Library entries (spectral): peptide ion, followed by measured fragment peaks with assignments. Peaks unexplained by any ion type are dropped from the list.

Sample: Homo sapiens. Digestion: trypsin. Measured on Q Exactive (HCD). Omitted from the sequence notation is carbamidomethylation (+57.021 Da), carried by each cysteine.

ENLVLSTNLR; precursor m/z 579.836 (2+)
84.046	24% "immonium E-H2O"
86.097	100% "immonium L/I"
102.056	12% "a1"
175.121	10% "y1"
244.094	11% "b2"
339.171	6% "b3-H2O"
357.172	7% "b3"
385.226	7% "y3-NH3"
590.334	11% "y5"
703.420	22% "y6"
802.477	11% "y7"
Probability correct: 0.99